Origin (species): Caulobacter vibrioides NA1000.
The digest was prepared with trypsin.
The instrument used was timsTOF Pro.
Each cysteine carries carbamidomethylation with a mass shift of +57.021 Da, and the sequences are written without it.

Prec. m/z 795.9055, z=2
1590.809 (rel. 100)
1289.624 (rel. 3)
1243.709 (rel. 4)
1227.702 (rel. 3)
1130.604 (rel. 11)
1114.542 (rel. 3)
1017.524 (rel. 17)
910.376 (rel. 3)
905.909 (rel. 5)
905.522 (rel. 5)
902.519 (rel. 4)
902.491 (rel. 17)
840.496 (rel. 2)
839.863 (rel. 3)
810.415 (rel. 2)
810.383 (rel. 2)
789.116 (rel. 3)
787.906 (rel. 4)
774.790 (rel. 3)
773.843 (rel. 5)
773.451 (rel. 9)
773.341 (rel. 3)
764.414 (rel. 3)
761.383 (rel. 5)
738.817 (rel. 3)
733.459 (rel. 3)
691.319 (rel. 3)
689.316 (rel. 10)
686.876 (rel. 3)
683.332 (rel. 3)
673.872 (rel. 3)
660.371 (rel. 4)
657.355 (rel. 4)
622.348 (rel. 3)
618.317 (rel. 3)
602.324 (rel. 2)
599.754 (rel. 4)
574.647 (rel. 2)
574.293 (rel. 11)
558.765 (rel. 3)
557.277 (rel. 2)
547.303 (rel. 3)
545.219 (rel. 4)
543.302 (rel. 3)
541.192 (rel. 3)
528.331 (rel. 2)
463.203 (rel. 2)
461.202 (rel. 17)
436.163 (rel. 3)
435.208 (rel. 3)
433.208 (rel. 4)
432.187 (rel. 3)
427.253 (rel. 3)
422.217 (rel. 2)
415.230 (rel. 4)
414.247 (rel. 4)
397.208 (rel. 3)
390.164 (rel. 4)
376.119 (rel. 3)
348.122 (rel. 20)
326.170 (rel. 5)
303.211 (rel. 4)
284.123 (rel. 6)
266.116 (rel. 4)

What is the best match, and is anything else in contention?
1) AM(ox)EIIDELEVEKR, 99%

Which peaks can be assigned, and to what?
* 284.123 = b3-CH4SO
* 303.211 = y2
* 348.122 = b3
* 397.208 = b4-CH4SO
* 414.247 = y3-H2O
* 415.230 = y3-NH3
* 433.208 = a4
* 461.202 = b4
* 574.293 = b5
* 622.348 = y10 2+
* 660.371 = y5
* 686.876 = y11 2+
* 689.316 = b6
* 773.451 = y6
* 902.491 = y7
* 1017.524 = y8
* 1130.604 = y9
* 1243.709 = y10
* 1590.809 = precursor

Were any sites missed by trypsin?
1 missed, following K12.

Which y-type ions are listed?
y2, y5, y6, y7, y8, y9, y10 and y11.

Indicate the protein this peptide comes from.
Anthranilate synthase component 1 (trpE, A0A0H3C9J6), residues 429 to 441.

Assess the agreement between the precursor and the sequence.
The error is -0.4 ppm relative to the theoretical m/z of 795.9058.